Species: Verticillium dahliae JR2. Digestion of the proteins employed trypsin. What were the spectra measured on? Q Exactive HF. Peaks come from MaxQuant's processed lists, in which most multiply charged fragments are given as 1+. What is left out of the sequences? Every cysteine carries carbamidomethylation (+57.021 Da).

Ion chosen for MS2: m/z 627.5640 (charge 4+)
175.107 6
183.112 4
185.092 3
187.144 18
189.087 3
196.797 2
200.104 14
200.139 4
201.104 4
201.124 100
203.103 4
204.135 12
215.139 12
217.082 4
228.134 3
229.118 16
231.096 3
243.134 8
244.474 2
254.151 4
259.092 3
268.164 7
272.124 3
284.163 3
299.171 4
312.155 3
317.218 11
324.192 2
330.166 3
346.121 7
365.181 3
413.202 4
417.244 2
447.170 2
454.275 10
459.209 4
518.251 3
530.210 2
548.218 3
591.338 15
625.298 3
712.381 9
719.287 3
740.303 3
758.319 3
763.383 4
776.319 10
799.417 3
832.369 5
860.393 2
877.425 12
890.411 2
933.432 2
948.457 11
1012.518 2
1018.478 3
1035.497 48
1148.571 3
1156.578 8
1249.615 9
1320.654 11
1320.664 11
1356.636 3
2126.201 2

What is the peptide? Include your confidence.
DITTSEEIAQVATISANGDHHIGK (almost certain)

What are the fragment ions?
[(175.107, "int TT-CO"), (185.092, "int TT-H2O"), (187.144, "int IT-CO"), (189.087, "int TS"), (200.104, "int AQ"), (200.139, "int QV-CO"), (201.124, "a2+"), (203.103, "int TT"), (204.135, "y2+"), (215.139, "int IT"), (217.082, "int SE"), (228.134, "int QV"), (229.118, "b2+"), (231.096, "int EE-CO"), (243.134, "int EI"), (259.092, "int EE"), (299.171, "int AQV"), (312.155, "b3-H2O+"), (317.218, "y3+"), (330.166, "b3+"), (413.202, "b4-H2O+"), (447.170, "int TSEE"), (454.275, "y4+"), (459.209, "int SEEI"), (518.251, "b5+"), (591.338, "y5+"), (758.319, "b7-H2O+"), (763.383, "y7+"), (776.319, "b7+"), (860.393, "y8-NH3+"), (877.425, "y8+"), (948.457, "y9+"), (1018.478, "y10-NH3+"), (1035.497, "y10+"), (1148.571, "y11+"), (1249.615, "y12+"), (1320.664, "y13+")]

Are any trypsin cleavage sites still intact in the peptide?
Zero missed sites.

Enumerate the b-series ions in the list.
b2, b3, b5 and b7.